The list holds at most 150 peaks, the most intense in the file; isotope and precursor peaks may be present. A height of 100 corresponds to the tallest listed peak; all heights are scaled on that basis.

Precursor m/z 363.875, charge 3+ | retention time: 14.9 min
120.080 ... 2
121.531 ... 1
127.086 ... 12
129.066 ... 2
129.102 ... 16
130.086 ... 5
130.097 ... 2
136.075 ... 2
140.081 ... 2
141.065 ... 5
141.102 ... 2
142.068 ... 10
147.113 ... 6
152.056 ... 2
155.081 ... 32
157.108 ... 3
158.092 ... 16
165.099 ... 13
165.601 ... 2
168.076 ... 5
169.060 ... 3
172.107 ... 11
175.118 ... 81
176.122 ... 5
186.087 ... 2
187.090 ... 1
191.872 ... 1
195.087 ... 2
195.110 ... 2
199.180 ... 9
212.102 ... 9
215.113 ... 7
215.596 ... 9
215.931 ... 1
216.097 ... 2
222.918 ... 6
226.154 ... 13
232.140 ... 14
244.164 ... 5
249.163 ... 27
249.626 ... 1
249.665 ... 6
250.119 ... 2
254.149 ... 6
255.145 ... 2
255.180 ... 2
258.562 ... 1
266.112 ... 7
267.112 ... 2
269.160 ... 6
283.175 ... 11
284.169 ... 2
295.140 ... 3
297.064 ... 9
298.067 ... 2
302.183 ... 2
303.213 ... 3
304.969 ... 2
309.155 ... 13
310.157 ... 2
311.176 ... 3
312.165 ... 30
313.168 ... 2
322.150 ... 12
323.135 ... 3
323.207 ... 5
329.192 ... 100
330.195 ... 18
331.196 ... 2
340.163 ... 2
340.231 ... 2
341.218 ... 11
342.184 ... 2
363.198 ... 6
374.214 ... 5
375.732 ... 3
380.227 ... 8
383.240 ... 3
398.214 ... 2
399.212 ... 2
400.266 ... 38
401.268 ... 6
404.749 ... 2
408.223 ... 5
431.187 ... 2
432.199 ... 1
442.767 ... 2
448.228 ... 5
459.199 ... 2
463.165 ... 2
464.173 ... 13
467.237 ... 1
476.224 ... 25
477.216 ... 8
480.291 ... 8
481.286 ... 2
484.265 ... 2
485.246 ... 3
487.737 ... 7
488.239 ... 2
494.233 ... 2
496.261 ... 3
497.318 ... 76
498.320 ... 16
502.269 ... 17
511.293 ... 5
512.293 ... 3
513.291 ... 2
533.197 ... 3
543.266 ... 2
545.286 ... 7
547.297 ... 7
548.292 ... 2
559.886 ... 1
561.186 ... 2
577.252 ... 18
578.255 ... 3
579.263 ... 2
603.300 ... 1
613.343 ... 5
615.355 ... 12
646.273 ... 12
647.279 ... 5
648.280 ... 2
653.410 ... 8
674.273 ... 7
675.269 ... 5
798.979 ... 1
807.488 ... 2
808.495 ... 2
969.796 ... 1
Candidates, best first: {"QGPGPGVPPKR": "99%"}
Mods: none | Calculated mass: 1088.6091 Da | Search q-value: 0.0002 | Protein match: DNA polymerase delta catalytic subunit (Pold1, P52431) | Protein positions: 7-17 | Species: Mus musculus | Observed mass: 1088.603 Da
Peak identities:
y1-H2O 157.108
a2 158.092
b2-H2O 168.076
b2-NH3 169.060
y1 175.118
y1 isotope 176.122
b2 186.087
int GPG 212.102
y4^2 249.163
y4^2 isotope 249.665
int PGV 254.149
a3 255.145
b3-NH3 266.112
b3-NH3 isotope 267.112
y9^3 302.183
y2 303.213
int GPGP 309.155
int GPGP isotope 310.157
a4 312.165
a4 isotope 313.168
b4-H2O 322.150
b4-NH3 323.135
int PPK 323.207
b4 340.163
y7^2 375.732
y3-NH3 383.240
y3 400.266
y3 isotope 401.268
int PGPGV 408.223
b6-H2O 476.224
b6-NH3 477.216
y4-NH3 480.291
y10^2 481.286
b6 494.233
y4 497.318
y4 isotope 498.320
y6 653.410
y8 807.488
y8 isotope 808.495

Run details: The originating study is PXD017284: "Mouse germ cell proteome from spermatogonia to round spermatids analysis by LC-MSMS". Sample: Mus musculus. Sample conditions: material: male germ cells; fraction: fraction 4. The proteins underwent trypsin digestion. Note that the data were acquired on Q Exactive HF with HCD fragmentation.